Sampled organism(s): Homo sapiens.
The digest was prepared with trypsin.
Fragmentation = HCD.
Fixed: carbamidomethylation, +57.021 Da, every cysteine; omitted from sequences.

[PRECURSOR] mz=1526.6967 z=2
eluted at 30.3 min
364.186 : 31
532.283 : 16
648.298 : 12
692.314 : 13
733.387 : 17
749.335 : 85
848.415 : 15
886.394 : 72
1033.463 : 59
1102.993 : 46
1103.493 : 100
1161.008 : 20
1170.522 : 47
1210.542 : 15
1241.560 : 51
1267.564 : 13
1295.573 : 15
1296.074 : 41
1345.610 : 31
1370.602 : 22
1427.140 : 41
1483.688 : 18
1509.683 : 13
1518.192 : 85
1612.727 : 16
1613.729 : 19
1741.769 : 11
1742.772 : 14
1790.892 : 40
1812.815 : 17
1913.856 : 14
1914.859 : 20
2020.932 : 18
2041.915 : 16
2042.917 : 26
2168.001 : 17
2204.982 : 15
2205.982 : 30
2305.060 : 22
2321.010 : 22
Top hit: SIYVGNVDYGATAEELEAHFHGCGSVNR
P(correct): 0.99
PTMs: only the fixed ones
Precursor mass error: +0.2 ppm
Explained intensity: 78%
Cleavages seen: 18 of 27
Species: Homo sapiens
Precursor neutral mass: 3051.379 Da
Stretches of unproven order: S1-Y3, G5-V7, G10-A11, G24-R28
Assigned peaks:
364.186 : 31 b3+
532.283 : 16 y5+
648.298 : 12 n/a
692.314 : 13 y6+
733.387 : 17 b7+
749.335 : 85 y7+
848.415 : 15 b8+
886.394 : 72 y8+
1033.463 : 59 y9+
1102.993 : 46 y20++
1103.493 : 100 y20++ isotope
1161.008 : 20 n/a
1170.522 : 47 y10+
1210.542 : 15 n/a
1241.560 : 51 y11+
1267.564 : 13 n/a
1295.573 : 15 y24++
1296.074 : 41 y24++ isotope
1345.610 : 31 n/a
1370.602 : 22 y12+
1427.140 : 41 n/a
1483.688 : 18 y13+
1509.683 : 13 n/a
1518.192 : 85 p-NH3++
1612.727 : 16 y14+
1613.729 : 19 y14+ isotope
1741.769 : 11 y15+
1742.772 : 14 y15+ isotope
1790.892 : 40 n/a
1812.815 : 17 y16+
1913.856 : 14 y17+
1914.859 : 20 y17+ isotope
2020.932 : 18 n/a
2041.915 : 16 y19+
2042.917 : 26 y19+ isotope
2168.001 : 17 n/a
2204.982 : 15 y20+
2205.982 : 30 y20+ isotope
2305.060 : 22 n/a
2321.010 : 22 n/a